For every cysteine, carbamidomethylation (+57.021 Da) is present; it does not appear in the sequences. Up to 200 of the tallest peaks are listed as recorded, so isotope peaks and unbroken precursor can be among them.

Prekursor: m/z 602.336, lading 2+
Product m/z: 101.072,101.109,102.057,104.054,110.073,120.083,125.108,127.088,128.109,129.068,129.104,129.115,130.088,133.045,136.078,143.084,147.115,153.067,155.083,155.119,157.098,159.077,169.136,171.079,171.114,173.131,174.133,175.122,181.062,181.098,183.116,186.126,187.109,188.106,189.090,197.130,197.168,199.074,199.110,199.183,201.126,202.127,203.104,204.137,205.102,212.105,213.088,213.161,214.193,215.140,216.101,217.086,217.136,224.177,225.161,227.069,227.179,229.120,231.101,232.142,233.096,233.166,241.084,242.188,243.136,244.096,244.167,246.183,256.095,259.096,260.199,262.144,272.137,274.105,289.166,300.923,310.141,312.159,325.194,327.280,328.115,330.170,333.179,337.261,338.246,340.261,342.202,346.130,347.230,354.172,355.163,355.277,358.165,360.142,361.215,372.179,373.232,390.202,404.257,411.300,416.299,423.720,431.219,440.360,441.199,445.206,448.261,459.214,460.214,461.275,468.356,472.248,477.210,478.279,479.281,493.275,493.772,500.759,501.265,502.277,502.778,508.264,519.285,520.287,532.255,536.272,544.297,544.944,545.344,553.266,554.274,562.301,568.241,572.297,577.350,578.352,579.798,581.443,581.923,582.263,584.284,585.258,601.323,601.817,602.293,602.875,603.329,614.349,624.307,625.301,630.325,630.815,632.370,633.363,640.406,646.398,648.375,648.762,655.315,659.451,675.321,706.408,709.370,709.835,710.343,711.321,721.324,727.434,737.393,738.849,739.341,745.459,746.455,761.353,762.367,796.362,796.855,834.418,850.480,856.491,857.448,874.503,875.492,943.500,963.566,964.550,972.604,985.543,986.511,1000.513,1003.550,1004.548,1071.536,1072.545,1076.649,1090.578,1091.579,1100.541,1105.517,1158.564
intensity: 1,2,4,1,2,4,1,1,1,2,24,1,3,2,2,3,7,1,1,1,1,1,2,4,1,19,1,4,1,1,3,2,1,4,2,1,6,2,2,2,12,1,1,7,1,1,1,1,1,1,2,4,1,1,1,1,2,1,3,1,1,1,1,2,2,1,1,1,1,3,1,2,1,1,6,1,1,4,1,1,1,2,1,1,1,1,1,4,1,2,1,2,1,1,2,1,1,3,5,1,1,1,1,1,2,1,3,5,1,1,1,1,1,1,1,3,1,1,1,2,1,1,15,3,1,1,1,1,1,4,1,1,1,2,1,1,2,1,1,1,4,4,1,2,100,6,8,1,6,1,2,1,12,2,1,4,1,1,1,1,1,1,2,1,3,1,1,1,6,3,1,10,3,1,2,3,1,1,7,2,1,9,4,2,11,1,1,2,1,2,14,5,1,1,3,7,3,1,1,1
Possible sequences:
1. LSEELLN[+0.9840]GTVK [99%]
PTMs: deamidation on N7
Elemental formula: C52H90N12O20
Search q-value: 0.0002
Order not shown by the fragments: none
Annotation: 101.11 = imm. K, 102.06 = imm. E, 129.10 = y(1)-H2O, 130.09 = y(1)-NH3, 147.12 = y(1), 173.13 = a(2), 174.13 = a(2) isotope, 183.12 = b(2)-H2O, 201.13 = b(2), 202.13 = b(2) isotope, 246.18 = y(2), 256.10 = N[+0.9840]GT-H2O internal, 274.11 = N[+0.9840]GT internal, 312.16 = b(3)-H2O, 330.17 = b(3), 346.13 = SEE internal, 347.23 = y(3), 354.17 = EEL-H2O internal, 372.18 = EEL internal, 373.23 = y(7)²⁺, 404.26 = y(4), 431.22 = a(4), 441.20 = b(4)-H2O, 459.21 = b(4), 460.21 = b(4) isotope, 493.28 = y(9)-H2O²⁺, 502.28 = y(9)²⁺, 502.78 = y(9)²⁺ isotope, 519.29 = y(5), 520.29 = y(5) isotope, 572.30 = b(5), 632.37 = y(6), 745.46 = y(7), 856.49 = y(8)-H2O, 874.50 = y(8), 985.54 = y(9)-H2O, 986.51 = y(9)-NH3, 1003.55 = y(9), 1004.55 = y(9) isotope, 1090.58 = y(10), 1091.58 = y(10) isotope

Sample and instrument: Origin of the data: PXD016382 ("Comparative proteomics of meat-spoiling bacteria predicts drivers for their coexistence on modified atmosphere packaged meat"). Sample details: material: bacterial cells; medium: meat simulation medium; time: exponential growth phase. The protein sample was treated with trypsin for digestion. How were the spectra acquired? On Q Exactive HF-X, using HCD.